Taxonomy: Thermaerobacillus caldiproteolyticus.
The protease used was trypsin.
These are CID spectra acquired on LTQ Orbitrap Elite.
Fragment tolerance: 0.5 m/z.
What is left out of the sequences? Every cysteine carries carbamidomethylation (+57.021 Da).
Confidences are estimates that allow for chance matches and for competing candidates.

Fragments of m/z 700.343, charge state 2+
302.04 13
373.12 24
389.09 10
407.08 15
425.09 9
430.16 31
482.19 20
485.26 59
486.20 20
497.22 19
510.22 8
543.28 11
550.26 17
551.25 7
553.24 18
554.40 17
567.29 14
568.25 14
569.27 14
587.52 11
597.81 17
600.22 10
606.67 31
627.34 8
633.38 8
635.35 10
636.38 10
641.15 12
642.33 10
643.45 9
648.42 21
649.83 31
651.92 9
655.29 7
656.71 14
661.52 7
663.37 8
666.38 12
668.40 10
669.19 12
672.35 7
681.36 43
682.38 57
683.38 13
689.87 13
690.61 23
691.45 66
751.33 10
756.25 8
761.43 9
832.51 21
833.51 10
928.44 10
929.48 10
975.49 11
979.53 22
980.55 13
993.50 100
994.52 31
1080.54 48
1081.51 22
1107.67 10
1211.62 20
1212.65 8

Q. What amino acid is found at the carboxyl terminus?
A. Lysine (K)

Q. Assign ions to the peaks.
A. b3-H2O at 302.04 | b4-H2O at 389.09 | b4 at 407.08 | y4 at 482.19 | y9++ at 497.22 | y5 at 553.24 | y11++ at 606.67 | y6 at 666.38 | precursor-H2O++ at 691.45 | y9-H2O at 975.49 | y9 at 993.50 | y9 13C at 994.52 | y10 at 1080.54 | y10 13C at 1081.51 | y11 at 1211.62 | y11 13C at 1212.65

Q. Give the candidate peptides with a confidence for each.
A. STMSPTEIASFTK
Conf.: very strong

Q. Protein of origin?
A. 3-hydroxybutyryl-CoA dehydrogenase (HNR31_001948, A0A7V9Z755), residues 119 to 131.